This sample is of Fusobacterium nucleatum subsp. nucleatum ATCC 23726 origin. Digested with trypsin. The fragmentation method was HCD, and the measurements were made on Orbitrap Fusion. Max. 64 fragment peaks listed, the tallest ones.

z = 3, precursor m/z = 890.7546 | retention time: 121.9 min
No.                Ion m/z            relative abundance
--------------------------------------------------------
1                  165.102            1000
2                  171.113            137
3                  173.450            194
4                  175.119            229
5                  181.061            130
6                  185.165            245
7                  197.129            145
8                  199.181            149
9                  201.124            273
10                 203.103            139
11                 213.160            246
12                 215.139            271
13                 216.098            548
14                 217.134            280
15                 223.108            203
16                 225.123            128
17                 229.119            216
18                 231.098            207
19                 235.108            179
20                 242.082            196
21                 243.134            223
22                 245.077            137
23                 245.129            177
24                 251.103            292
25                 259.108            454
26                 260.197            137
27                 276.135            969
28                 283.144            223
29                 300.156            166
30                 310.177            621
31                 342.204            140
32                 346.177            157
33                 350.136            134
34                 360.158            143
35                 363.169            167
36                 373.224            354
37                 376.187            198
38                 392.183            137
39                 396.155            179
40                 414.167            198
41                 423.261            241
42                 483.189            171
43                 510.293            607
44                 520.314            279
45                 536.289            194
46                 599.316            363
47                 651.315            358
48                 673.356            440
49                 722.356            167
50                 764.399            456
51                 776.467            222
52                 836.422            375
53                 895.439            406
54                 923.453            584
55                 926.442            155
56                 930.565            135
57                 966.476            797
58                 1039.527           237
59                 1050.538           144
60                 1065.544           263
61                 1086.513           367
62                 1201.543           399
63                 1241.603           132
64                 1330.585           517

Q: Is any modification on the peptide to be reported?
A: Nope.

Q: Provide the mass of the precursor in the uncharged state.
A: 2669.242 Da, obtained as 3 × (m/z − 1.00728).

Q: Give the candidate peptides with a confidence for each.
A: FQPFKYDLMAVEDYSYYSLYK (confidence 99%)

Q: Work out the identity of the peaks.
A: y2+ = 310.18; y3+ = 423.26; y4+ = 510.29; y5+ = 673.36; y6+ = 836.42; y7+ = 923.45; y8+ = 1086.51; y9+ = 1201.54; y10+ = 1330.59; b2+ = 276.14; b7+ = 926.44; b8+ = 1039.53; b10+ = 1241.60; b2-NH3+ = 259.11; int. AVE = 300.16; int. DLM = 360.16; int. PFK = 373.22; int. YDL = 392.18; int. YSY-H2O = 396.16; int. YSY = 414.17; int. PFKY = 536.29; int. PFKYD = 651.32; int. PFKYDL = 764.40

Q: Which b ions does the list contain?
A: b2, b7, b8 and b10.

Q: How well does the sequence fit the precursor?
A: That is an error of +0.7 ppm, since the calculated m/z is 890.7539.